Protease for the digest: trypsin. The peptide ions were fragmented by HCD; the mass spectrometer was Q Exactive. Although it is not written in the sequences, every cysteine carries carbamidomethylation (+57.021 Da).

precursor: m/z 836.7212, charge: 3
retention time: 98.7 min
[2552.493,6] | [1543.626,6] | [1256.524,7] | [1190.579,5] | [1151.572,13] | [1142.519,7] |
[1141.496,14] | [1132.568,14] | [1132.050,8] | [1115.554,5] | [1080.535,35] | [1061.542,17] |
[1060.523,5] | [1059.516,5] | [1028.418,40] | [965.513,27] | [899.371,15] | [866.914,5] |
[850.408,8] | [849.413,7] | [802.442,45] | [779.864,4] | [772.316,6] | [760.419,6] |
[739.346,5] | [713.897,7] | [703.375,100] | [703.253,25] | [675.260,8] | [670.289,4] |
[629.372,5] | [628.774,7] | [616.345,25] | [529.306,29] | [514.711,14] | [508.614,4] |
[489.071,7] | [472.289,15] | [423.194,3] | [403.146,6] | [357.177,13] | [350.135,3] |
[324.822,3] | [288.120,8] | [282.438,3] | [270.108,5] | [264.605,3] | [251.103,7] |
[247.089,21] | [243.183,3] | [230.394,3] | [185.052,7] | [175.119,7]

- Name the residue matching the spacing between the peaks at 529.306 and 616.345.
  gap=87.039; residue=serine (S); residue mass=87.032

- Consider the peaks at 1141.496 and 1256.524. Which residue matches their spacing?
  Subtraction gives 115.028, which matches the residue mass of aspartate (D) (115.027).

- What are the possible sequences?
  CEEHFPVEIDTADYVSSGPSIR
Assignment confidence: almost certain

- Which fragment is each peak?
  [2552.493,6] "?" | [1543.626,6] "b13" | [1256.524,7] "b10" | [1190.579,5] "?" | [1151.572,13] "y11" | [1142.519,7] "?" |
[1141.496,14] "b9" | [1132.568,14] "?" | [1132.050,8] "?" | [1115.554,5] "?" | [1080.535,35] "y10" | [1061.542,17] "?" |
[1060.523,5] "?" | [1059.516,5] "?" | [1028.418,40] "b8" | [965.513,27] "y9" | [899.371,15] "b7" | [866.914,5] "?" |
[850.408,8] "?" | [849.413,7] "?" | [802.442,45] "y8" | [779.864,4] "?" | [772.316,6] "b13++" | [760.419,6] "?" |
[739.346,5] "?" | [713.897,7] "?" | [703.375,100] "y7" | [703.253,25] "b5" | [675.260,8] "a5" | [670.289,4] "b11-H2O++" |
[629.372,5] "?" | [628.774,7] "b10++" | [616.345,25] "y6" | [529.306,29] "y5" | [514.711,14] "b8++" | [508.614,4] "?" |
[489.071,7] "?" | [472.289,15] "y4" | [423.194,3] "?" | [403.146,6] "internal DTAD" | [357.177,13] "?" | [350.135,3] "internal ADY" |
[324.822,3] "?" | [288.120,8] "internal DTA" | [282.438,3] "?" | [270.108,5] "internal DTA-H2O" | [264.605,3] "?" | [251.103,7] "?" |
[247.089,21] "?" | [243.183,3] "?" | [230.394,3] "?" | [185.052,7] "?" | [175.119,7] "y1"